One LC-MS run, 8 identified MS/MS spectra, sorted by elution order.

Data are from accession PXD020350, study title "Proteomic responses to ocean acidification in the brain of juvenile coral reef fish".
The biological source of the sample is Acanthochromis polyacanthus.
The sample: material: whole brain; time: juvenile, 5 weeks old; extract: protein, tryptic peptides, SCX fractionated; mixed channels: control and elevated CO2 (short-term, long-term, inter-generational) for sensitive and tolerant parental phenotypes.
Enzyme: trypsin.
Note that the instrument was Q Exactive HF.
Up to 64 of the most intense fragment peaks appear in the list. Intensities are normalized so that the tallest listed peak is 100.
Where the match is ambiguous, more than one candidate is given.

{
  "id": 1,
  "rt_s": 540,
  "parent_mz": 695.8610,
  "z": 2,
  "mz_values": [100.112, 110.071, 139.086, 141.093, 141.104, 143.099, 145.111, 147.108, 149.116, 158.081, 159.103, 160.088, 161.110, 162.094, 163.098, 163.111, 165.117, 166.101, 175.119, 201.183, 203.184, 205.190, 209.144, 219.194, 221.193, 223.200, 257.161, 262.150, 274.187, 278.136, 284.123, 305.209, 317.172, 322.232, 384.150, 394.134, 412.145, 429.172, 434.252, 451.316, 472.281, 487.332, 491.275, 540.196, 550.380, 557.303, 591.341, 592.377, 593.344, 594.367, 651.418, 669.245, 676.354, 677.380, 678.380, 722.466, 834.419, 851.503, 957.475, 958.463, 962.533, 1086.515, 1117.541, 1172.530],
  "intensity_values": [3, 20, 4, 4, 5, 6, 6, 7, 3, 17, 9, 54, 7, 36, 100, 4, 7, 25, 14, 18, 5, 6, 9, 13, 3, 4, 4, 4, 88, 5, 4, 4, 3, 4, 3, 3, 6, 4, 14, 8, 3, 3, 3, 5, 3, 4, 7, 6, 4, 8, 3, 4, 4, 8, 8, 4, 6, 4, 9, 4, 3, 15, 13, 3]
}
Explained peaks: 175.119 y1, 274.187 y2, 557.303 y5, 957.475 y10, 434.252 b1, 491.275 b2, 676.354 b4, 834.419 b6, 1117.541 b9, 257.161 y2-NH3, 284.123 int(PAD)
Potential peptides: {"[iTRAQ8plex]-EGGQSAPADVR": 0.99}

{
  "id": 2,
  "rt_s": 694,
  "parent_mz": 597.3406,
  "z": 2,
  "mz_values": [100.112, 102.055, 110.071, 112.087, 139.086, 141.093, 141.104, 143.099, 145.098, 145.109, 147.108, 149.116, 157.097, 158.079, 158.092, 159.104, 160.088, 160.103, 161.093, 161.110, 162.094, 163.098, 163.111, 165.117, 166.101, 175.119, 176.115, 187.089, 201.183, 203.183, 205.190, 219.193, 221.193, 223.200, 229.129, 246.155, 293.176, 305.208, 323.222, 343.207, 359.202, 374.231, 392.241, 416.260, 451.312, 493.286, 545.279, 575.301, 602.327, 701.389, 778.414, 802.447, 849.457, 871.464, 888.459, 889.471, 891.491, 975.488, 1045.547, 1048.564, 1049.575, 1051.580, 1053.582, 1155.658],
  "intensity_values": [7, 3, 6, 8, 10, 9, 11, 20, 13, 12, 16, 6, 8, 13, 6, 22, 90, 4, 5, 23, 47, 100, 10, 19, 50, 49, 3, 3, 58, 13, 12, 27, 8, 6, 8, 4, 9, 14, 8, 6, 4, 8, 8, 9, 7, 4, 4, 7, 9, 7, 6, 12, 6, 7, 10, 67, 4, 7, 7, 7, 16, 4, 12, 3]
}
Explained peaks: 175.119 y1, 246.155 y2, 416.260 y4, 602.327 y6, 701.389 y7, 802.447 y8, 392.241 b1, 493.286 b2, 778.414 b5, 849.457 b6, 158.092 y1-NH3, 229.129 y2-NH3, 102.055 imm E, 112.087 imm R-NH3, 305.208 cleaved tag
Potential peptides: {"[iTRAQ8plex]-STVGEAVAR": 0.90}

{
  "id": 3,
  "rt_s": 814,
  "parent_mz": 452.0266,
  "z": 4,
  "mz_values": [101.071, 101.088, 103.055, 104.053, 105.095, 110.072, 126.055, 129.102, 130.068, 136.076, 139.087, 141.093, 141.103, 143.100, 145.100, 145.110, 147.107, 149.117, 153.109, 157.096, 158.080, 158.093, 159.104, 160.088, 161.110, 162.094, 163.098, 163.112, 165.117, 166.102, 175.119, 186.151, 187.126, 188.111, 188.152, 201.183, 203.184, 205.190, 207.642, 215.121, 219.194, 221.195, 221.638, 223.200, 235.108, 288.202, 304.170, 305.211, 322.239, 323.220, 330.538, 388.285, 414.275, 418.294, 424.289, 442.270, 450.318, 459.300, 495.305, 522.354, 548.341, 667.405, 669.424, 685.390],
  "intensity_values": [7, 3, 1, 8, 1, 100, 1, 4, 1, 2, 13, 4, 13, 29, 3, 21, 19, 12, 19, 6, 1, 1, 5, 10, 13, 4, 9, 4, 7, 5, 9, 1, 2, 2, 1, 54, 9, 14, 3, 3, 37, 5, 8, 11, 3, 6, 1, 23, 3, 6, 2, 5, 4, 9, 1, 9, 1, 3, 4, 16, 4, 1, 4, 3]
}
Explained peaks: 522.354 y2, 669.424 y3, 442.270 b1, 221.638 b1²⁺, 495.305 b3²⁺, 330.538 b3³⁺, 414.275 a1, 110.072 imm H, 305.211 cleaved tag
Potential peptides: {"[iTRAQ8plex]-HK[iTRAQ8plex]DFFAK[iTRAQ8plex]": 0.85}

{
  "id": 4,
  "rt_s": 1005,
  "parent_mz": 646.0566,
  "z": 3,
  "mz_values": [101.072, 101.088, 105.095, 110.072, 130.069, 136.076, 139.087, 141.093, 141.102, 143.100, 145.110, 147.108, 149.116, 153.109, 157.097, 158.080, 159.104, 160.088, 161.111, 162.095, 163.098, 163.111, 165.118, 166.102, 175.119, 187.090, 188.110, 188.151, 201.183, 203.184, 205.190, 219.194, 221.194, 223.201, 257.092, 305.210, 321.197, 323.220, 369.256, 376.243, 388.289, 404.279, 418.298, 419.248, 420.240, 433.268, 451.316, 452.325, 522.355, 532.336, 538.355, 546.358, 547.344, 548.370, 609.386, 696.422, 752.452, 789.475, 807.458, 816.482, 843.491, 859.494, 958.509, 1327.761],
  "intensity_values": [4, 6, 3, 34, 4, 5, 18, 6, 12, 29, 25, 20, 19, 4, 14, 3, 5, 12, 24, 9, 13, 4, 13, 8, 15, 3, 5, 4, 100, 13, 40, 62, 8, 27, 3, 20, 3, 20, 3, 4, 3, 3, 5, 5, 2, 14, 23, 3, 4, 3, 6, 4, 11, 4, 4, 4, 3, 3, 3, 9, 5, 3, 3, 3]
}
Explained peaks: 451.316 y1, 538.355 y2, 609.386 y3, 696.422 y4, 843.491 y5, 958.509 y6, 752.452 y8²⁺, 433.268 b1, 546.358 b2, 547.344 b4²⁺, 1327.761 b6, 101.072 imm Q, 305.210 cleaved tag
Potential peptides: {"[iTRAQ8plex]-QLK[iTRAQ8plex]DFSASK[iTRAQ8plex]": 0.90}

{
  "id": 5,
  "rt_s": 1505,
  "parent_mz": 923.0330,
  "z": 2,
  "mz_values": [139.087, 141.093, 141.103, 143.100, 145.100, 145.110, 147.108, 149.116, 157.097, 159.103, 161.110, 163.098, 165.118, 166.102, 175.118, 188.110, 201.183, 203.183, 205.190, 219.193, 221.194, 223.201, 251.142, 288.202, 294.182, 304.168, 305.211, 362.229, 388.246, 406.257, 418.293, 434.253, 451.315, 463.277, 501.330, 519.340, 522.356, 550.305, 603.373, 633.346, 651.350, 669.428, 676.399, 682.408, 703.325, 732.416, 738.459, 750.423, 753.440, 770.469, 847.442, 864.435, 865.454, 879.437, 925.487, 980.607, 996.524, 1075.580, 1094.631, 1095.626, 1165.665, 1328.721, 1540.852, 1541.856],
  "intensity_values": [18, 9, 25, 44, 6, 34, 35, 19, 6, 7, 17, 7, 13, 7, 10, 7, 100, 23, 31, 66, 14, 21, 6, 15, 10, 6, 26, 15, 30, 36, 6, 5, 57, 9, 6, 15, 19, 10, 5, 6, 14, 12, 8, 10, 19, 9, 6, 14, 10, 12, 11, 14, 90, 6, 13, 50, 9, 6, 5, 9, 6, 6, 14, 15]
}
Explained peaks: 451.315 y1, 522.356 y2, 669.428 y3, 770.469 y4, 980.607 y6, 1095.626 y7, 406.257 b1, 463.277 b2, 550.305 b3, 651.350 b4, 750.423 b5, 865.454 b6, 1075.580 b8, 753.440 y4-NH3, 633.346 b4-H2O, 732.416 b5-H2O, 847.442 b6-H2O, 305.211 cleaved tag
Potential peptides: {"[iTRAQ8plex]-TGSTVDPITFAK[iTRAQ8plex]": 0.99}

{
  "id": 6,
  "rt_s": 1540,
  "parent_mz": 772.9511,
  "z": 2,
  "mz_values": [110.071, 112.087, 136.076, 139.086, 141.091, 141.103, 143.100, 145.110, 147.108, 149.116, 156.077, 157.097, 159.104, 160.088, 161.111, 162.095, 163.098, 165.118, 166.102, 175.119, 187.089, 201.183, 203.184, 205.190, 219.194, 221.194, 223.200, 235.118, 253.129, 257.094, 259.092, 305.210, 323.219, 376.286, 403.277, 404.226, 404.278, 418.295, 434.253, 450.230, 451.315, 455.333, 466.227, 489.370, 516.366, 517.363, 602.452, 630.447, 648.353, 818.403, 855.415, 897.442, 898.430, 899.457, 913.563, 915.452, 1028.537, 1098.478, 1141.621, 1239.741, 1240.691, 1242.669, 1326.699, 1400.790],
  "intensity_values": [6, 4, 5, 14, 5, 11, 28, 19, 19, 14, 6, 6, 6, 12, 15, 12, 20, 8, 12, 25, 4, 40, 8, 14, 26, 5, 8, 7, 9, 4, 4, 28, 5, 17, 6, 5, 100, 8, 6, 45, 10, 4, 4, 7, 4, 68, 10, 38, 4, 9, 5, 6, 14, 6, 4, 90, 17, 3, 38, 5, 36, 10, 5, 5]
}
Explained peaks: 175.119 y1, 450.230 y4, 818.403 y8, 915.452 y9, 1028.537 y10, 1141.621 y11, 404.278 b1, 517.363 b2, 630.447 b3, 897.442 y9-H2O, 898.430 y9-NH3, 376.286 a1, 489.370 a2, 602.452 a3, 157.097 int(VG), 466.227 int(PPVGD), 112.087 imm R-NH3, 305.210 cleaved tag
Potential peptides: {"[iTRAQ8plex]-VLLPPVGDSSTR": 0.99}

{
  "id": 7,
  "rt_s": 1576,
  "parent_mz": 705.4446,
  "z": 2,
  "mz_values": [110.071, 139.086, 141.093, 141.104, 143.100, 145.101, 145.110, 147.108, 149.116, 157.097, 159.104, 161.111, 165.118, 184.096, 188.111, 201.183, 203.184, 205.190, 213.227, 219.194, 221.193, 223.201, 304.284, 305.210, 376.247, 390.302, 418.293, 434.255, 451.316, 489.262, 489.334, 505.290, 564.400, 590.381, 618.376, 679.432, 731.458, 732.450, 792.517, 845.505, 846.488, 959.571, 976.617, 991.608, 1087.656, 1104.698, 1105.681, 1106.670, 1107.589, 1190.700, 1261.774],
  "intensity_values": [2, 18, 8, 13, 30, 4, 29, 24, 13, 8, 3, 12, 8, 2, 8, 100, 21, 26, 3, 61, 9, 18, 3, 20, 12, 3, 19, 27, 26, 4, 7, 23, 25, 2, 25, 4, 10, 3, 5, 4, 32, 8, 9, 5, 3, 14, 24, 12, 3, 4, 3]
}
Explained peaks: 451.316 y1, 564.400 y2, 679.432 y3, 792.517 y4, 976.617 y6, 434.255 b1, 505.290 b2, 618.376 b3, 731.458 b4, 846.488 b5, 959.571 b6, 590.381 a3, 305.210 cleaved tag
Potential peptides: {"[iTRAQ8plex]-EALLDIK[iTRAQ8plex]": 0.90, "[iTRAQ8plex]-EAILDIK[iTRAQ8plex]": 0.05}
The I/L forms fit the peaks equally well.

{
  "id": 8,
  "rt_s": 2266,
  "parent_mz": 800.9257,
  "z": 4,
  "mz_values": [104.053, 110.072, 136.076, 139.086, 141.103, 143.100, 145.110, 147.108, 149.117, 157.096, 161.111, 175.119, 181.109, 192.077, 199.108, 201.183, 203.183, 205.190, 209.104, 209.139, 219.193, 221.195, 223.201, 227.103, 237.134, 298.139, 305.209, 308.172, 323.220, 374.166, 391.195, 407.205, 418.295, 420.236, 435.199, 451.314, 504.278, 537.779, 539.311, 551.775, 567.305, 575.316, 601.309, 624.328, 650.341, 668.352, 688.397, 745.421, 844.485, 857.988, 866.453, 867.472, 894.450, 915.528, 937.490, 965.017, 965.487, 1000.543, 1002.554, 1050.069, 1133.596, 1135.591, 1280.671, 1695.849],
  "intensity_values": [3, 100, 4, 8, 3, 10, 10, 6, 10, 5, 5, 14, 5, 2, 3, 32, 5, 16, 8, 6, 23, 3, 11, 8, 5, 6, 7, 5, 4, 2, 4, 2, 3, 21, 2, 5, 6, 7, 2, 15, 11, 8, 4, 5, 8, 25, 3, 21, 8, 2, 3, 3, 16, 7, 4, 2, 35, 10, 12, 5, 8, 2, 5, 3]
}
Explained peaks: 175.119 y1, 391.195 y3, 504.278 y4, 575.316 y5, 688.397 y6, 745.421 y7, 844.485 y8, 915.528 y9, 1002.554 y10, 1133.596 y11, 1280.671 y12, 965.017 y15²⁺, 1000.543 y16²⁺, 1050.069 y17²⁺, 420.236 b1, 567.305 b2, 668.352 b3, 894.450 b5, 965.487 b6, 551.775 b7²⁺, 601.309 b8²⁺, 937.490 b21³⁺, 374.166 y3-NH3, 650.341 b3-H2O, 539.311 a2, 866.453 a5, 157.096 int(VG), 181.109 int(AH-CO), 199.108 int(TP), 209.104 int(AH), 209.139 int(HV-CO), 227.103 int(PE), 237.134 int(HV), 298.139 int(PEA), 308.172 int(AHV), 435.199 int(PEAH), 104.053 imm M, 110.072 imm H, 305.209 cleaved tag
Potential peptides: {"[iTRAQ8plex]-DFTPEAHVATDK[iTRAQ8plex]FMSAVGLALSER": 0.99}